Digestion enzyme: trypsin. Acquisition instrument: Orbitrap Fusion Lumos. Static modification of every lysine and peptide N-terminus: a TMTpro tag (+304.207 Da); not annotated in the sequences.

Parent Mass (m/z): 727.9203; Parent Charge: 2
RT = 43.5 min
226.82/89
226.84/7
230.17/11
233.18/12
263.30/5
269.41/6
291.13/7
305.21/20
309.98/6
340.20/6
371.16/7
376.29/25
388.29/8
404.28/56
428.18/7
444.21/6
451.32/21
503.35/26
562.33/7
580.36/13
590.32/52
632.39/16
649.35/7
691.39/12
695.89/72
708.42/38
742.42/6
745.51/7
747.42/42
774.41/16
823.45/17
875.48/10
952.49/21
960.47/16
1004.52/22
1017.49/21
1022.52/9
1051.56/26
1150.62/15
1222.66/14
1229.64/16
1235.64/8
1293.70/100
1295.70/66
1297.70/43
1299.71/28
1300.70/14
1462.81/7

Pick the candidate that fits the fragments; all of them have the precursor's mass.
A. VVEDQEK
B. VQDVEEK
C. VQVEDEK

Result: A, VVEDQEK. Matches among the b and y ions: 12 for A, 6 for B and 6 for C.

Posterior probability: 0.99
Fragment annotation: 451.32 (y1) | 580.36 (y2) | 708.42 (y3) | 823.45 (y4) | 952.49 (y5) | 1051.56 (y6) | 404.28 (b1) | 503.35 (b2) | 632.39 (b3) | 747.42 (b4) | 875.48 (b5) | 1004.52 (b6) | 691.39 (y3-NH3) | 376.29 (a1) | 305.21 (whole tag)